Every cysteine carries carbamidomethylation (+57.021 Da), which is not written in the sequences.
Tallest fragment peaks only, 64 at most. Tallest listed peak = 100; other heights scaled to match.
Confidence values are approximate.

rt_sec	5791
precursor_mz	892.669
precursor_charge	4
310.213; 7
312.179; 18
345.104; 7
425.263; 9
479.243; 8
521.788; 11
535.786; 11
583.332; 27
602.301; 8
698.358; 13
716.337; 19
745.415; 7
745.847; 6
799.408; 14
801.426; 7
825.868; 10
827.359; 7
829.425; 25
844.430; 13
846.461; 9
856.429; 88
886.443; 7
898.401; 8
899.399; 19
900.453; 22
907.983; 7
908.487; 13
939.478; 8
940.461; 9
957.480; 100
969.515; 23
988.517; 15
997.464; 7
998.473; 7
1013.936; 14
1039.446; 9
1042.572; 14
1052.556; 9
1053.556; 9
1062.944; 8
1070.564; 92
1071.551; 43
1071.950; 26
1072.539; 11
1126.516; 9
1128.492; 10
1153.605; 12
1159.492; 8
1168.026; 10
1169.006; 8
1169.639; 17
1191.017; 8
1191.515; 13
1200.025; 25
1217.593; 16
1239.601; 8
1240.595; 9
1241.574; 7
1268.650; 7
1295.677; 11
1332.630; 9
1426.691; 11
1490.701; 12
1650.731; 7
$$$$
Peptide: TYSHLNIAGLVGSIDNDFCGTDM[Oxidation]TIGTDSALHR
Certainty: almost certain
Other possibilities: none in contention
Modified residues: oxidation on M23; Molecular formula: C150H235N43O54S2; Monoisotopic mass: 3566.6406 Da; Backbone bonds with an ion: 20 of 32; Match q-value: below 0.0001; Taxon: Homo sapiens
Marked peaks: {"312.179": "y2+", "425.263": "y3+", "583.332": "y5+", "698.358": "y6+", "799.408": "y7+", "856.429": "y8+", "969.515": "y9+", "1217.593": "y11+", "1332.630": "y12+", "1490.701": "y14+", "745.847": "y14++", "1650.731": "y15+", "825.868": "y15++", "899.399": "y16++", "1013.936": "y18++", "1200.025": "y22++", "602.301": "b5+", "716.337": "b6+", "829.425": "b7+", "900.453": "b8+", "957.480": "b9+", "479.243": "b9++", "1070.564": "b10+", "535.786": "b10++", "1169.639": "b11+", "1153.605": "y11-CH4SO+", "1426.691": "y14-CH4SO+", "1062.944": "y19-NH3++", "1168.026": "y22-CH4SO++", "1191.017": "y22-H2O++", "1191.515": "y22-NH3++", "939.478": "b9-H2O+", "940.461": "b9-NH3+", "1052.556": "b10-H2O+", "1295.677": "b13-H2O+", "801.426": "a7+", "1042.572": "a10+", "345.104": "internal DND", "1053.556": "b10-H2O+ iso1"}
Likely also present: GDLSTALEVAIDCYEK/2 at m/z 892.42, with y6+ 827.359, y7+ 898.401, y8+ 997.464, y9+ 1126.516, y10+ 1239.601

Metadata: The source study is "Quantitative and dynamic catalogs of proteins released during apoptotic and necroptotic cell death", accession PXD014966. Organism: Homo sapiens. The sample: time: 7 h; method: label-free. For digestion, trypsin was used. Note that fragmentation was by HCD.